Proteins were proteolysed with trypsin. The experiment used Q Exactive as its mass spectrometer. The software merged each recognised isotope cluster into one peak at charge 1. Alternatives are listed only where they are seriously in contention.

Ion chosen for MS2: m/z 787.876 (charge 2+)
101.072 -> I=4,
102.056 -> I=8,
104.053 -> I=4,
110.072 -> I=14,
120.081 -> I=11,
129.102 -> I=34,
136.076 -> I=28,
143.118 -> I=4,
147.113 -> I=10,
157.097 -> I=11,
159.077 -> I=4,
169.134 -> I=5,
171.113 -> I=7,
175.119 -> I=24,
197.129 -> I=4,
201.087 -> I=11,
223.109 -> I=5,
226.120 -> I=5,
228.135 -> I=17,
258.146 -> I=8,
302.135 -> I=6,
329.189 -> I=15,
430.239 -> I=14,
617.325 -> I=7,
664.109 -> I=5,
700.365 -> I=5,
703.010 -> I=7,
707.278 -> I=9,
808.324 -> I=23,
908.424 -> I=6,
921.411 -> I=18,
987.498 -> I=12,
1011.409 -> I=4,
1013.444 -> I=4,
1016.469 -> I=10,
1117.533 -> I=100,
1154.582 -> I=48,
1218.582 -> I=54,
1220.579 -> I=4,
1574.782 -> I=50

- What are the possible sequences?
  1. GVAETPVLTGEDC(cam)AR - 99%

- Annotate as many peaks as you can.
  1117.533 [y_10], 1218.582 [y_11], 129.102 [a_2], 175.119 [y_1], 808.324 [y_7], 921.411 [y_8], 228.135 [b_3], 157.097 [b_2], 201.087 [internal-AE], 707.278 [y_6], 102.056 [immonium E], 171.113 [internal-VA], 302.135 [internal-AET], 169.134 [internal-PV-CO], 159.077 [internal-TG], 197.129 [internal-PV], 143.118 [internal-VA-CO]